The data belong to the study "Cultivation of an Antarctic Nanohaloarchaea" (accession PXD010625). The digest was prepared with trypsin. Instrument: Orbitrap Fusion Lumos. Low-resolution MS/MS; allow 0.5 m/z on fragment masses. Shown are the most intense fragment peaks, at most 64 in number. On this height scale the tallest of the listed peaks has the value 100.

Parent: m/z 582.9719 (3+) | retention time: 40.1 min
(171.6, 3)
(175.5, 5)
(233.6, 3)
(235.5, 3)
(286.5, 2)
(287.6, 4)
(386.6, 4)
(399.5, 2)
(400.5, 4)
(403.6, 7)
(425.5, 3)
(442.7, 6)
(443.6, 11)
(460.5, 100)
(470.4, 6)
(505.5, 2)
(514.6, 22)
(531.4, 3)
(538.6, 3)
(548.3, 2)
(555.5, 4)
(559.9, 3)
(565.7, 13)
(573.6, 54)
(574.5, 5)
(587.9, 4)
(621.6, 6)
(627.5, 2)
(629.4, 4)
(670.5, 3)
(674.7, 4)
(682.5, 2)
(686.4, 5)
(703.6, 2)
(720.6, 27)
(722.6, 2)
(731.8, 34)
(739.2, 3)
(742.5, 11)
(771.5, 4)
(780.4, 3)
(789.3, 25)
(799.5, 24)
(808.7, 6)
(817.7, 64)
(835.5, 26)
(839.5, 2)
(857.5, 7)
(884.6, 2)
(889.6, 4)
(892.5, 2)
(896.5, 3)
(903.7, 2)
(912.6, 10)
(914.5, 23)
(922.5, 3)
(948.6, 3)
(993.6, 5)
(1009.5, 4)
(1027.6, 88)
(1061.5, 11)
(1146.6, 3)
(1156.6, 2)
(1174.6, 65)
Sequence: LGDLRDELDFLGLDR, 99%
Precursor mass error: -0.5 ppm
Order taken from the database: R5-D6, G12-R15
Fragment assignments:
  399.5 b4
  400.5 b7++
  460.5 y4
  514.6 b9++
  573.6 y5
  574.5 y5 isotope
  670.5 b6
  720.6 y6
  731.8 y12++
  789.3 y13++
  799.5 b7
  817.7 y14++
  835.5 y7
  912.6 b8
  948.6 y8
  1027.6 b9
  1174.6 b10